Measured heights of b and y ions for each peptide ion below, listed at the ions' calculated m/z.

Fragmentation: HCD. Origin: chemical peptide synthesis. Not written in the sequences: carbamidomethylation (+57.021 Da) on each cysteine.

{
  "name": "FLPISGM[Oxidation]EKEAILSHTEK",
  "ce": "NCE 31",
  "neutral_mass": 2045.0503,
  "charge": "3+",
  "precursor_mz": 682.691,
  "mz": [147.113, 261.160, 276.155, 357.693, 377.203, 514.262, 578.322, 601.294, 714.378, 716.361, 744.872, 788.388, 827.462, 844.930, 893.456, 898.499, 1027.542, 1155.637, 1284.679],
  "intensity": [8, 24, 3, 2, 11, 10, 2, 22, 23, 2, 9, 85, 10, 23, 100, 13, 13, 5, 2],
  "assignment": ["y1", "b2", "y2", "y6^2", "y3", "y4", "y10^2", "y5", "y6", "y12^2", "y13^2", "y14^2", "y7", "y15^2", "y16^2", "y8", "y9", "y10", "y11"]
}

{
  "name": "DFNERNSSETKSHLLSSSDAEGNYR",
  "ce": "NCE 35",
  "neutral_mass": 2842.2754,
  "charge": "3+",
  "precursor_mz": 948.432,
  "mz": [175.119, 263.103, 338.182, 509.247, 638.289, 698.310, 709.326, 724.842, 766.840, 768.358, 823.382, 824.353, 879.924, 882.929, 911.385, 998.417, 1067.985, 1079.439, 1085.449, 1180.487, 1198.533, 1308.582, 1311.618],
  "intensity": [51, 10, 27, 37, 10, 13, 75, 19, 42, 10, 51, 25, 24, 12, 29, 44, 8, 29, 94, 23, 100, 15, 30],
  "assignment": ["y1", "b2", "y2", "y4", "y5", "b12^2", "y6", "y13^2", "b13^2", "y14^2", "b14^2", "y7", "b15^2", "y16^2", "y8", "y9", "b19^2", "b9", "y10", "b10", "y11", "b11", "y12"]
}

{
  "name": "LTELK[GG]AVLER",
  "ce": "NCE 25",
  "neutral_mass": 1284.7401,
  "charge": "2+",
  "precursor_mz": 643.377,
  "mz": [175.119, 215.139, 304.162, 344.182, 415.248, 417.246, 457.266, 471.790, 516.314, 536.311, 586.835, 587.351, 699.404, 770.441, 829.489, 869.509, 942.573, 982.593, 1071.616, 1111.636, 1172.663],
  "intensity": [17, 31, 27, 22, 4, 40, 13, 21, 26, 45, 63, 100, 33, 13, 65, 26, 42, 14, 51, 14, 9],
  "assignment": ["y1", "b2", "y2", "b3", "y6^2", "y3", "b4", "y7^2", "y4", "y8^2", "y9^2", "y5", "b5", "b6", "y6", "b7", "y7", "b8", "y8", "b9", "y9"]
}

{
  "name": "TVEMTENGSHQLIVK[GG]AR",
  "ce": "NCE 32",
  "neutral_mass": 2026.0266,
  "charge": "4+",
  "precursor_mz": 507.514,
  "mz": [175.119, 201.123, 246.156, 294.185, 330.166, 488.294, 583.344, 587.362, 611.854, 668.876, 700.446, 733.397, 783.921, 813.531, 941.589, 949.393],
  "intensity": [24, 63, 22, 8, 30, 51, 13, 100, 17, 52, 37, 23, 48, 35, 26, 10],
  "assignment": ["y1", "b2", "y2", "y4^2", "b3", "y3", "y9^2", "y4", "y10^2", "y11^2", "y5", "y12^2", "y13^2", "y6", "y7", "b9"]
}

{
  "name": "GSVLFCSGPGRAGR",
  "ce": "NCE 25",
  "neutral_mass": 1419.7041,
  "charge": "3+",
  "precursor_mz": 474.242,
  "mz": [145.061, 244.129, 307.180, 335.691, 357.213, 379.207, 459.222, 532.756, 589.298, 638.833],
  "intensity": [2, 6, 1, 2, 3, 5, 29, 100, 81, 13],
  "assignment": ["b2", "b3", "y6^2", "y7^2", "b4", "y8^2", "y9^2", "y10^2", "y11^2", "y12^2"]
}

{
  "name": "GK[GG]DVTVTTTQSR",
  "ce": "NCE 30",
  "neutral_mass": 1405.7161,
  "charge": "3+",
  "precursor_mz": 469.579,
  "mz": [175.119, 246.132, 262.151, 296.656, 300.167, 308.158, 347.180, 390.210, 408.217, 415.194, 447.238, 491.257, 514.262, 592.305, 615.310, 693.353, 714.378, 792.421, 815.426, 893.469],
  "intensity": [5, 3, 11, 3, 8, 4, 4, 29, 4, 10, 1, 69, 15, 88, 39, 100, 21, 12, 3, 5],
  "assignment": ["y1", "y4^2", "y2", "y5^2", "b2", "b5^2", "y6^2", "y3", "b7^2", "b3", "y8^2", "y4", "b4", "y5", "b5", "y6", "b6", "y7", "b7", "y8"]
}

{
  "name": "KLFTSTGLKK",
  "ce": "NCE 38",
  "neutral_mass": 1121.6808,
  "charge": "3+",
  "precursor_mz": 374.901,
  "mz": [147.113, 242.186, 275.208, 388.292, 389.255, 445.313, 490.302, 546.361, 633.393, 734.441],
  "intensity": [42, 47, 100, 16, 16, 68, 16, 32, 32, 26],
  "assignment": ["y1", "b2", "y2", "y3", "b3", "y4", "b4", "y5", "y6", "y7"]
}

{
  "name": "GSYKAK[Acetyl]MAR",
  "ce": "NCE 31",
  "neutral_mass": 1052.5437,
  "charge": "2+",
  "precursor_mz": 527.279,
  "mz": [145.061, 175.119, 246.156, 308.124, 373.721, 377.197, 455.252, 498.768, 507.256, 547.302, 618.339, 677.362, 746.434, 808.402, 879.439, 909.497],
  "intensity": [4, 10, 5, 1, 33, 10, 25, 10, 7, 28, 100, 4, 35, 2, 1, 9],
  "assignment": ["b2", "y1", "y2", "b3", "y6^2", "y3", "y7^2", "y8^2", "b5", "y4", "y5", "b6", "y6", "b7", "b8", "y7"]
}

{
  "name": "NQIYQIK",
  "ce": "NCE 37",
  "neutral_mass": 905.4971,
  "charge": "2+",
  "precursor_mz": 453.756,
  "mz": [147.113, 243.109, 260.197, 276.163, 356.193, 388.255, 551.319, 664.403],
  "intensity": [57, 45, 81, 2, 10, 22, 100, 20],
  "assignment": ["y1", "b2", "y2", "y4^2", "b3", "y3", "y4", "y5"]
}

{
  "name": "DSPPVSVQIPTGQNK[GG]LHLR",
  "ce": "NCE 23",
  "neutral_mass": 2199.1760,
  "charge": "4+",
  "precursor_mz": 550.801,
  "mz": [203.066, 426.574, 464.269, 540.307, 583.272, 590.831, 634.362, 639.357, 666.713, 682.341, 695.899, 759.929, 810.399, 852.979, 923.483],
  "intensity": [4, 29, 1, 3, 2, 3, 11, 100, 18, 3, 9, 3, 10, 1, 2],
  "assignment": ["b2", "y10^3", "y11^3", "y8^2", "b6", "y9^2", "y16^3", "y10^2", "y17^3", "b7", "y11^2", "y12^2", "b8", "y14^2", "b9"]
}

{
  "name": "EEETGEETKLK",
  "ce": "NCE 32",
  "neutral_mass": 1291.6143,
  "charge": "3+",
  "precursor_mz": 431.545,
  "mz": [147.113, 259.092, 260.197, 388.292, 402.727, 453.251, 489.340, 618.382, 747.425, 804.446],
  "intensity": [47, 15, 37, 18, 100, 78, 54, 68, 20, 48],
  "assignment": ["y1", "b2", "y2", "y3", "y7^2", "y8^2", "y4", "y5", "y6", "y7"]
}